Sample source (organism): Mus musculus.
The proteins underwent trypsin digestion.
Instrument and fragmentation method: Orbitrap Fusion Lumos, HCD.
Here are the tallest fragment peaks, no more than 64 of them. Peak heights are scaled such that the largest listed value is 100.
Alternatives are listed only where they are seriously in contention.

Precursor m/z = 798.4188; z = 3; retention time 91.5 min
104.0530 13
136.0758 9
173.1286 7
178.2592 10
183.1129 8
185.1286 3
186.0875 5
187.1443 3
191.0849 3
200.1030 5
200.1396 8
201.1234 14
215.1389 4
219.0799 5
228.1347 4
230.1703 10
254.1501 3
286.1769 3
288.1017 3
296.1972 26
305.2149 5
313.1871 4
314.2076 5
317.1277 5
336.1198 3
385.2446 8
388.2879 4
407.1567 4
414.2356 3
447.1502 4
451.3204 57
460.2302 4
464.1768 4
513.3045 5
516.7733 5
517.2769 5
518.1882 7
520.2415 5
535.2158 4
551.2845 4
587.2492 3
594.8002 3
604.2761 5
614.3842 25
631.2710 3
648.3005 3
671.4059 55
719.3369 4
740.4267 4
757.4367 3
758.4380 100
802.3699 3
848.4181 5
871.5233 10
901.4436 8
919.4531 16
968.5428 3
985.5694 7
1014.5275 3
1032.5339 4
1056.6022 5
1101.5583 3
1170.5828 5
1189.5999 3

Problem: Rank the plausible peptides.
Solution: VTIAQGYDALSSMANISGYK(tmtpro) - 0.99

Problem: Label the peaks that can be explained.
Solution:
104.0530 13 M immonium
136.0758 9 Y immonium
173.1286 7 a2
178.2592 10 n/a
183.1129 8 b2-H2O
185.1286 3 int IA
186.0875 5 int QG
187.1443 3 int TI-CO
191.0849 3 int SM-CO
200.1030 5 int AQ
200.1396 8 int NI-CO
201.1234 14 b2
215.1389 4 int TI
219.0799 5 int SM
228.1347 4 int NI
230.1703 10 n/a
254.1501 3 n/a
286.1769 3 int TIA
288.1017 3 n/a
296.1972 26 b3-H2O
305.2149 5 cleaved tag
313.1871 4 int IAQ
314.2076 5 b3
317.1277 5 int MAN
336.1198 3 int GYD
385.2446 8 b4
388.2879 4 n/a
407.1567 4 int GYDA
414.2356 3 int TIAQ
447.1502 4 n/a
451.3204 57 y1
460.2302 4 n/a
464.1768 4 int QGYD
513.3045 5 b5
516.7733 5 n/a
517.2769 5 n/a
518.1882 7 n/a
520.2415 5 n/a
535.2158 4 n/a
551.2845 4 n/a
587.2492 3 n/a
594.8002 3 n/a
604.2761 5 n/a
614.3842 25 y2
631.2710 3 n/a
648.3005 3 n/a
671.4059 55 y3
719.3369 4 n/a
740.4267 4 y4-H2O
757.4367 3 n/a
758.4380 100 y4
802.3699 3 n/a
848.4181 5 b8
871.5233 10 y5
901.4436 8 b9-H2O
919.4531 16 b9
968.5428 3 y6-NH3
985.5694 7 y6
1014.5275 3 b10-H2O
1032.5339 4 b10
1056.6022 5 y7
1101.5583 3 b11-H2O
1170.5828 5 n/a
1189.5999 3 n/a

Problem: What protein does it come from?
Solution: NAD(P) transhydrogenase, mitochondrial (Nnt, Q61941), residues 183 to 202.

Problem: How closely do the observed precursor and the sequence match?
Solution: The m/z calculates to 798.4162, so the error is +3.2 ppm.

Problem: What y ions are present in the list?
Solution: y1, y2, y3, y4, y5, y6 and y7.

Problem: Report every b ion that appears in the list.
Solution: b2, b3, b4, b5, b8, b9 and b10.